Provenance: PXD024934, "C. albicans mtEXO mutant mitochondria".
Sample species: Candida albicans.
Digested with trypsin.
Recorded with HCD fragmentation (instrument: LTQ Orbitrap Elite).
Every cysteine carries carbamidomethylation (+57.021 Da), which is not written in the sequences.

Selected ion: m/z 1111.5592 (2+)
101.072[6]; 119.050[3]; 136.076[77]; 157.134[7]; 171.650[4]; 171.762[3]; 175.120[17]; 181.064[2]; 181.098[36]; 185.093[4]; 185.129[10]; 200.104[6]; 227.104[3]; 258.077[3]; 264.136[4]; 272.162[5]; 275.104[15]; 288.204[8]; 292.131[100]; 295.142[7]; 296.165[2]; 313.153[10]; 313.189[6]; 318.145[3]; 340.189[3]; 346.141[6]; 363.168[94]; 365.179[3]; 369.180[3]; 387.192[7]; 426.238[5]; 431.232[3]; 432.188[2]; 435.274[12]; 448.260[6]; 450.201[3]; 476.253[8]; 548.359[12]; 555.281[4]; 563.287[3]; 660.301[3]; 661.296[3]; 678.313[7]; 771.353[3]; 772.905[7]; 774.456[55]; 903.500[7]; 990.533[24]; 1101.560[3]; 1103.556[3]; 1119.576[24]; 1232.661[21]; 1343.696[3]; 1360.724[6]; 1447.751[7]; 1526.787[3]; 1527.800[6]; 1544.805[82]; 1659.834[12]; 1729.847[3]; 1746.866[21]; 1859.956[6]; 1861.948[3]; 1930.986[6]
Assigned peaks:
y1: 175.120
y2: 288.204
y3: 435.274
y4: 548.359
y6: 774.456
y7: 903.500
y8: 990.533
y9: 1119.576
y10: 1232.661
y11: 1360.724
y12: 1447.751
y13: 1544.805
y13²⁺: 772.905
y14: 1659.834
y15: 1746.866
y16: 1859.956
y17: 1930.986
b2: 292.131
b3: 363.168
b4: 476.253
b5: 563.287
b6: 678.313
y9-H2O: 1101.560
y11-NH3: 1343.696
y13-H2O: 1526.787
y15-NH3: 1729.847
b2-NH3: 275.104
b3-NH3: 346.141
b6-H2O: 660.301
a2: 264.136
a4: 448.260
internal AL-CO: 157.134
internal PS: 185.093
internal AL: 185.129
internal QA: 200.104
internal EP: 227.104
internal ALS: 272.162
internal PSQ-H2O: 295.142
internal PSQ: 313.153
internal QAL: 313.189
internal PEL: 340.189
internal ALSD: 387.192
internal PSQL: 426.238
internal PSQLE: 555.281
immonium Q: 101.072
immonium Y: 136.076
y13-H2O+i: 1527.800
Possible identities:
- YQALSDPSQLESEPELFIR - firm
Modifications: none; Error: +6.1 ppm; Share of listed intensity explained: 90%; Cleavages seen: 16 of 18; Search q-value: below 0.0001; Organism: Candida albicans; Observed mass: 2221.104 Da; Order taken from the database: Y1-Q2, P14-E15